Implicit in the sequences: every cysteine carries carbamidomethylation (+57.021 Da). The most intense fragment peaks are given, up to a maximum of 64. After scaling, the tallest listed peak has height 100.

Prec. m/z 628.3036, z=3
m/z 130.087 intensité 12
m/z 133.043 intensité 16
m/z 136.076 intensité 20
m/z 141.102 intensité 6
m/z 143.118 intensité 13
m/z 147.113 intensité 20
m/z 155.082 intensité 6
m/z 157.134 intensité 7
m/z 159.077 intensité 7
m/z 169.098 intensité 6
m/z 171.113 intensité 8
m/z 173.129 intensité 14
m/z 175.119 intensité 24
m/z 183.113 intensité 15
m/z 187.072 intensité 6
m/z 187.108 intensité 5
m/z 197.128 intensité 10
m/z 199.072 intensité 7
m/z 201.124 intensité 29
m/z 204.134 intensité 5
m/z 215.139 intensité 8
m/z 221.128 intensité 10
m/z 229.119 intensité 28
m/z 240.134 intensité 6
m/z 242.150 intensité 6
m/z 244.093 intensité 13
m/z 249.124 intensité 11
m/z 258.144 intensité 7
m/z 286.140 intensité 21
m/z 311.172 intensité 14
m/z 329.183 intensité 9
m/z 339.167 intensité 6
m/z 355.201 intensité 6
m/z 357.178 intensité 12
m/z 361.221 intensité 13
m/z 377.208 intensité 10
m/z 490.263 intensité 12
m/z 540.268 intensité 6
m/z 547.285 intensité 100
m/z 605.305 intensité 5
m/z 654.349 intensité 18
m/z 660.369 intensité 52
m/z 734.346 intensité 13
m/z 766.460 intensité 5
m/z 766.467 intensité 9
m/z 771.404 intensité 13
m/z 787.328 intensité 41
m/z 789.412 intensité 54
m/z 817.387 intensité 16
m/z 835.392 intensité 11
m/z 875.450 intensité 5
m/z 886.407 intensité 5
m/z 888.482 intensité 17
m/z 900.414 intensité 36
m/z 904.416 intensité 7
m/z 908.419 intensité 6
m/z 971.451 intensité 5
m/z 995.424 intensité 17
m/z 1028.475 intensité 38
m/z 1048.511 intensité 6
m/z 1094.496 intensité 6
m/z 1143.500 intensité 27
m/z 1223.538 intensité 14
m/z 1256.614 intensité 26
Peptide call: KFSNQETCVEIGESVR - very high
Error: -0.1 ppm
Matched intensity: 40%
Cleavages seen: 10 of 15
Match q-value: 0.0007
Observed mass: 1881.889 Da
Peaks accounted for:
m/z 175.119: y1
m/z 361.221: y3
m/z 490.263: y4
m/z 547.285: y5
m/z 660.369: y6
m/z 789.412: y7
m/z 888.482: y8
m/z 1048.511: y9
m/z 605.305: b5
m/z 734.346: b6
m/z 835.392: b7
m/z 995.424: b8
m/z 1094.496: b9
m/z 1223.538: b10
m/z 771.404: y7-H2O
m/z 817.387: b7-H2O
m/z 133.043: imm(C(cam))

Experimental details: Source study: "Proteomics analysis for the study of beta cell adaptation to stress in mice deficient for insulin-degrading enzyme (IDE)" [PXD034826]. Organism: Mus musculus. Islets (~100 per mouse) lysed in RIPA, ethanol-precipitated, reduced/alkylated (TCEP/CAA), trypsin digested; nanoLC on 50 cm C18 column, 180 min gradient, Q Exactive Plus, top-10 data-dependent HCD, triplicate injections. Conditions of this sample: strain: NOD; material: pancreatic islets. Proteolytic enzyme: trypsin. The software merged each recognised isotope cluster into one peak at charge 1.